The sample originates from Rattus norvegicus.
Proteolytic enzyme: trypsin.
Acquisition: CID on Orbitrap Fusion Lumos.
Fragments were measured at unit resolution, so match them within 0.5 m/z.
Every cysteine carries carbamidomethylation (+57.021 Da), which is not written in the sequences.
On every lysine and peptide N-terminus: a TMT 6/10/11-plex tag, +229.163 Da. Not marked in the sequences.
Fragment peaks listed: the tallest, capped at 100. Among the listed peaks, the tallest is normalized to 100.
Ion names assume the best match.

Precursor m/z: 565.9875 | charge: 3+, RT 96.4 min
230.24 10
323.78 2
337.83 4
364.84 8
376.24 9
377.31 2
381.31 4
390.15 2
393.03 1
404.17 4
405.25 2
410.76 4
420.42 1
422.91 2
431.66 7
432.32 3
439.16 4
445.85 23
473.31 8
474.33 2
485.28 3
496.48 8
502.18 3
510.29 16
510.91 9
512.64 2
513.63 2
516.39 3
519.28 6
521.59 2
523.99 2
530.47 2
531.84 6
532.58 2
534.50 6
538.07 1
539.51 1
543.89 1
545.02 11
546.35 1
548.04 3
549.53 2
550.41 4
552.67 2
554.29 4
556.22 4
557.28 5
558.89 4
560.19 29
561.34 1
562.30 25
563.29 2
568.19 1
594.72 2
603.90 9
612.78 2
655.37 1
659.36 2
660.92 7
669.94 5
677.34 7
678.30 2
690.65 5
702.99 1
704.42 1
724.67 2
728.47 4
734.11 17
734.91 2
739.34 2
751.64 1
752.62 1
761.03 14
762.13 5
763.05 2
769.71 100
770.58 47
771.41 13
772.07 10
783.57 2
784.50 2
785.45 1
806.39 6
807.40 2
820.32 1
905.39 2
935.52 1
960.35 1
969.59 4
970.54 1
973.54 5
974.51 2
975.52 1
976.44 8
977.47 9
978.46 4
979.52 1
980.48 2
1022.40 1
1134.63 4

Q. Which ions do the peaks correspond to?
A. y1 (376.24) | y2 (562.30) | y3 (677.34) | y4 (806.39) | b4++ (445.85) | b5++ (510.29) | b6 (1134.63) | b7++ (660.92) | p-H2O+++ (560.19) | y1 isotope (377.31) | y2 isotope (563.29) | y3 isotope (678.30) | y4 isotope (807.40)

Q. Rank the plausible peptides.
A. {"SKSEEDWK": "confident, 99%"}

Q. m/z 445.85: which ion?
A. m/z 445.85 is b4++: the first 4 residues (SKSE), charge 2+.

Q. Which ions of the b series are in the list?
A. b4, b5, b6 and b7.

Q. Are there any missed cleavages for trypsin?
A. Number missed: 1, directly after K2.